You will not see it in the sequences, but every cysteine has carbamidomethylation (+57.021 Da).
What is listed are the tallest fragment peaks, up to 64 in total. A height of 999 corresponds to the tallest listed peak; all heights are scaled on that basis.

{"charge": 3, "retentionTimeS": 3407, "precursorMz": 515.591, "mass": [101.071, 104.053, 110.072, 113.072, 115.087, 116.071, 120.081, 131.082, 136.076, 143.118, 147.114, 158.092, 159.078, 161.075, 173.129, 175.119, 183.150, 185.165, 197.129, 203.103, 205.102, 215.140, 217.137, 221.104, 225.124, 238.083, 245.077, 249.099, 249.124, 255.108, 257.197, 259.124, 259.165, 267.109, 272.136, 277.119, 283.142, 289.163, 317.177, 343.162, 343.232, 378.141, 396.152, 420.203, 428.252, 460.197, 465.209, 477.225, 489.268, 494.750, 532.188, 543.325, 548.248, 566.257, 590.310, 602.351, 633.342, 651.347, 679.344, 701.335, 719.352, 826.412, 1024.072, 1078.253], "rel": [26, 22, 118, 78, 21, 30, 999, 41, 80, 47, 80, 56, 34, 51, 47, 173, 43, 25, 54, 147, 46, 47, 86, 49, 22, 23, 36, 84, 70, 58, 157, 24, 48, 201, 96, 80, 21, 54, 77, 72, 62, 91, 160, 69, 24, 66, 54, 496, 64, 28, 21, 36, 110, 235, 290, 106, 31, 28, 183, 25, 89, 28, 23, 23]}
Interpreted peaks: 175.119 = y1 +R, 289.163 = y2 +N, 420.203 = y3 +M, 477.225 = y4 +G, 590.310 = y5 +L, 719.352 = y6 +E, 267.109 = b2 +EH, 396.152 = b3 +E, 566.257 = b5 +LG, 679.344 = b6 +I, 826.412 = b7 +F, 158.092 = y1-NH3, 272.136 = y2-NH3, 460.197 = y4-NH3, 701.335 = y6-H2O, 249.099 = b2-H2O, 378.141 = b3-H2O, 548.248 = b5-H2O, 651.347 = a6, 249.124 = int. FE-CO, 277.119 = int. FE, 104.053 = M immonium, 110.072 = H immonium, 120.081 = F immonium
Ranked matches: {"EHELGIFELGMNR": "99%"}
Modified residues: none
Molecular formula: C67H105N19O21S
Calculated mass: 1543.7453 Da
Cleavages seen: 10 of 12
Observed mass: 1543.751 Da

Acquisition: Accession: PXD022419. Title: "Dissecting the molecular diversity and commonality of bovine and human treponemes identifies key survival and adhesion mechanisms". The sample: material: cell pellet. Digestion enzyme: trypsin. Acquired on Q Exactive.